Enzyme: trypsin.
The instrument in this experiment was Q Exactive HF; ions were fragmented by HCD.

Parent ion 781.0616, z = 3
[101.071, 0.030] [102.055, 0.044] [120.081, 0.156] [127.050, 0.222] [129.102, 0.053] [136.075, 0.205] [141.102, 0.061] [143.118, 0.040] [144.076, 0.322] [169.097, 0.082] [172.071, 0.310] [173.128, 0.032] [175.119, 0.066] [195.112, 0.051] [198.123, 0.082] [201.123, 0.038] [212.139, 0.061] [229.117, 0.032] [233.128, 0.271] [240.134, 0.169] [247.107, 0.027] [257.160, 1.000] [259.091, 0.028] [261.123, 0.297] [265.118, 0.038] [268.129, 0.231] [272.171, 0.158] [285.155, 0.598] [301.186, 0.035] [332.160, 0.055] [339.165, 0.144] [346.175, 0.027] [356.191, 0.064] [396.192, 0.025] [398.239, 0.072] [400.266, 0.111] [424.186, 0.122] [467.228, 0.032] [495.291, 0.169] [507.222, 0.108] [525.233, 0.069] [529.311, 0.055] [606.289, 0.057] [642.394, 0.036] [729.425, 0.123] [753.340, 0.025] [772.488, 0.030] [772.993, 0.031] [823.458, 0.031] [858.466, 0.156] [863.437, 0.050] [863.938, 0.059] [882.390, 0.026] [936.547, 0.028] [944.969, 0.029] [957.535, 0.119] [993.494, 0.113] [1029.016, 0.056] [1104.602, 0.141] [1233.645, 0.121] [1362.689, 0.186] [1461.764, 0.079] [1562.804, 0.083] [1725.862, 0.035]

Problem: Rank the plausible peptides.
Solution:
  [Carbamidomethyl]-NLAPYYTVEEFVESLEKPR, probability 85%

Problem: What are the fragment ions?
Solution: y_1+ at 175.119, y_2+ at 272.171, y_3+ at 400.266, y_4+ at 529.311, y_5+ at 642.394, y_6+ at 729.425, y_7+ at 858.466, y_8+ at 957.535, y_9+ at 1104.602, y_10+ at 1233.645, y_11+ at 1362.689, y_12+ at 1461.764, y_13+ at 1562.804, y_14+ at 1725.862, y_14++ at 863.437, y_15++ at 944.969, y_16++ at 993.494, y_17++ at 1029.016, b_1+ at 172.071, b_2+ at 285.155, b_3+ at 356.191, b_2-NH3+ at 268.129, b_3-NH3+ at 339.165, a_1+ at 144.076, a_2+ at 257.160, int(AP-CO) at 141.102, int(AP) at 169.097, int(TV-CO) at 173.128, int(TV) at 201.123, int(VE) at 229.117, int(PY-CO) at 233.128, int(YT-H2O) at 247.107, int(EE) at 259.091, int(PY) at 261.123, int(YT) at 265.118, int(APY) at 332.160, int(PYY) at 424.186, int(PYYT) at 525.233, int(PYYTVE) at 753.340, Imm-E at 102.055, Imm-F at 120.081, Imm-Y at 136.075, y_14++ isotope at 863.938

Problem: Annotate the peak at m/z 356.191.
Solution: m/z 356.191 is b_3+: the first 3 residues (NLA), charge 1+.

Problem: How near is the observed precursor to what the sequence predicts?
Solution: The mass error is -0.3 ppm, as the calculated m/z is 781.0619.

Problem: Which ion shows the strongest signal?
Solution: Peak m/z 257.160 -> a_2+: the first 2 residues (NL), charge 1+, minus CO.